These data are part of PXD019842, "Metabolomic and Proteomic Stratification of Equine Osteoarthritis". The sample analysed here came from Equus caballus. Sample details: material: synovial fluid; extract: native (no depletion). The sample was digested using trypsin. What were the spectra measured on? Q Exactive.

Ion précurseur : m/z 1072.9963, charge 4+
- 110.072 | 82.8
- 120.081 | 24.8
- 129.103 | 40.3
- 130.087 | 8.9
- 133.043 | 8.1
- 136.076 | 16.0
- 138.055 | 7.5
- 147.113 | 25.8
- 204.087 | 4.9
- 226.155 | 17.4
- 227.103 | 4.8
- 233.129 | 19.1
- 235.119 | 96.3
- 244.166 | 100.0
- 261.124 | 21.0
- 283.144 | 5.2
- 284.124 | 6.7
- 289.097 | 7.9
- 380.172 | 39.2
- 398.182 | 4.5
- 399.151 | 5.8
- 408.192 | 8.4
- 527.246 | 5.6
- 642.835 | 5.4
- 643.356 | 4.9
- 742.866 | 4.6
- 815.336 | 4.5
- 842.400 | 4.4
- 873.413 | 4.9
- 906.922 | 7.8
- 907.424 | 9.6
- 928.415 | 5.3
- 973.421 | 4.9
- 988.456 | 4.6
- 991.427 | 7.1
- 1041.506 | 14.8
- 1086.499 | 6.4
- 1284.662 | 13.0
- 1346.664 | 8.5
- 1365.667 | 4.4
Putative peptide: HPYFYGPELLFHAEEYKADFTEC[Carbamidomethyl]C[Carbamidomethyl]PADDKAGC[Carbamidomethyl]LIPK - 60% / anything else - 40%
Peak identities: 244.166 is y2+ | 235.119 is b2+ | 110.072 is immonium H | 129.103 is y1-H2O+ | 380.172 is b3-H2O+ | 147.113 is y1+ | 120.081 is immonium F | 261.124 is int. PY | 233.129 is int. PY-CO | 226.155 is y2-H2O+ | 136.076 is immonium Y | 1284.662 is y12+ | 907.424 is b15-H2O++ 13C | 130.087 is y1-NH3+ | 1346.664 is b11-H2O+ | 408.192 is int. PYF | 133.043 is immonium C(cam) | 289.097 is int. AGC[Carbamidomethyl] | 906.922 is b15-H2O++ | 991.427 is b8+ | 284.124 is int. GPE | 1086.499 is b9-H2O+ | 399.151 is int. PADD | 527.246 is b4-H2O+ | 642.835 is y12++ | 973.421 is b8-H2O+ | 227.103 is int. PE | 988.456 is b16-H2O++ | 398.182 is b3+ | 842.400 is b14-H2O++